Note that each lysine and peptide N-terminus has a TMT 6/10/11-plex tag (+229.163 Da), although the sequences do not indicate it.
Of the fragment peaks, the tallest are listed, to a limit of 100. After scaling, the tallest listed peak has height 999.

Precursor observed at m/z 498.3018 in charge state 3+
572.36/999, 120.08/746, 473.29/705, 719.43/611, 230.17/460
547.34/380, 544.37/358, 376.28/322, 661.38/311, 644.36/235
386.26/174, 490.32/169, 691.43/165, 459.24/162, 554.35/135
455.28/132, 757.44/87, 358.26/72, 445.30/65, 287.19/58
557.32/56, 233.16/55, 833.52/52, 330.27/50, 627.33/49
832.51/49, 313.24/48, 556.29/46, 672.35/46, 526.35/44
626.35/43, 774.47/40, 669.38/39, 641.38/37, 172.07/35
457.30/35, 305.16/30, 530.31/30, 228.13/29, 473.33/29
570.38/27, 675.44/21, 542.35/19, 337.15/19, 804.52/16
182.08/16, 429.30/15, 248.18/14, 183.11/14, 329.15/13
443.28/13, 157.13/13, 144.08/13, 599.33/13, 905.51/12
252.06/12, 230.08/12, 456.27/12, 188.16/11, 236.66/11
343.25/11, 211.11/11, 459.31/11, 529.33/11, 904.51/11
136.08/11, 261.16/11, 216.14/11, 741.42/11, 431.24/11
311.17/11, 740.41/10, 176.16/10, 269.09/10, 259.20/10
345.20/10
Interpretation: GVSVFLNGNK, 99%
Formula: C62[13C]8H115N15[15N]2O18; Calculated monoisotopic mass: 1491.8815 Da; Matched intensity: 86%; Backbone bonds with an ion: 9 of 9; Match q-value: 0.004; Observed mass: 1491.884 Da; Order not shown by the fragments: none
Assignments:
572.36  b4
120.08  imm. F
473.29  b3
719.43  b5
230.17  cleaved tag
547.34  y3
544.37  a4
376.28  y1
661.38  y4
644.36  y4-NH3
386.26  b2
490.32  y2
691.43  a5
554.35  b4-H2O
455.28  b3-H2O
757.44  y5-NH3
358.26  a2
445.30  a3
287.19  b1
233.16  int(FL-CO)
833.52  b6 iso1
832.51  b6
774.47  y5
172.07  int(NG)
530.31  y3-NH3
228.13  int(LN)
804.52  a6
144.08  int(NG-CO)
905.51  y6-NH3 iso1
529.33  y3-H2O
904.51  y6-NH3
261.16  int(FL)
259.20  a1

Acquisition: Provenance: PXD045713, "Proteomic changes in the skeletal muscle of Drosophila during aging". This one is from Drosophila melanogaster. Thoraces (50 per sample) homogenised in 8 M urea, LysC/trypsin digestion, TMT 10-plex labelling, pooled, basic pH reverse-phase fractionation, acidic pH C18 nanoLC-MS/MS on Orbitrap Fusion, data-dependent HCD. Experimental condition: run type: fraction series; strain: w1118; material: thorax (skeletal muscle), male; mixed conditions: age 1 week and 8 weeks; fraction: 12. Digested with trypsin. Acquired on Orbitrap Fusion with HCD.